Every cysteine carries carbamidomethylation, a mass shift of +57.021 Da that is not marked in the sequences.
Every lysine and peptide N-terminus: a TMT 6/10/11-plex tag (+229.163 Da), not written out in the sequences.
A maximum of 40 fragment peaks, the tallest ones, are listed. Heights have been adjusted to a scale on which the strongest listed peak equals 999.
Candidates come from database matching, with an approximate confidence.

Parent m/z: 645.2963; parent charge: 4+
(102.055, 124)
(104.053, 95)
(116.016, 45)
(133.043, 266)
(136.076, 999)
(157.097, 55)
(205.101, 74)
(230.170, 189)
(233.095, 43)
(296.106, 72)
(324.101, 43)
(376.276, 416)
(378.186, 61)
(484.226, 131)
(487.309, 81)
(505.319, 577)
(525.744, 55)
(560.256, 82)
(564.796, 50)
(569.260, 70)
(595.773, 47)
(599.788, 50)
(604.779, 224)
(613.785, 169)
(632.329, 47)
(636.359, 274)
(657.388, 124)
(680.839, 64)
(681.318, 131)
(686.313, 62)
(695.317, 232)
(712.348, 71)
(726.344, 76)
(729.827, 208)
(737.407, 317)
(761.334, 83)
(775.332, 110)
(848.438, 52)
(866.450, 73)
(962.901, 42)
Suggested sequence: TTRS[+79.9663]PDTSAYCYETMEK [0.70] or T[+79.9663]TRSPDTSAYCYETMEK [0.15] or TT[+79.9663]RSPDTSAYCYETMEK [0.10]
Source protein: Microtubule-associated protein 1B (Map1b, P15205) | Location: 2024-2040
Fragment assignments for the first candidate:
- 136.076: imm Y
- 505.319: y2
- 376.276: y1
- 737.407: y4
- 636.359: y3
- 133.043: imm C(cam)
- 695.317: b10++
- 604.779: b9-H2O++
- 230.170: whole tag
- 613.785: b9++
- 484.226: b6++
- 657.388: b4-H3PO4
- 102.055: imm E
- 775.332: b11++
- 104.053: imm M
- 487.309: y2-H2O
- 726.344: b11-H3PO4++
- 205.101: internal TM-CO
- 866.450: y5
- 296.106: internal YC-CO
- 569.260: b8-H2O++
- 686.313: b10-H2O++
- 378.186: b4++
- 525.744: b7-H2O++
- 848.438: y5-H2O
- 564.796: b9-H3PO4++
- 324.101: internal YC
- 233.095: internal TM
- 962.901: b14-H2O++

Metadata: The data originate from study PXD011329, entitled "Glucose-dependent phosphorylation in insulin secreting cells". This one is from Rattus norvegicus. Sample conditions: strain: INS-1E; material: cell lysate; medium: Krebs-Ringer bicarbonate HEPES buffer; extract: TiO2 phosphopeptide-enriched; multiplexed conditions: high glucose 16.7 mM and low glucose 2.5 mM at 5, 30 and 60 min. The digesting enzyme was trypsin. Run on LTQ Orbitrap Elite.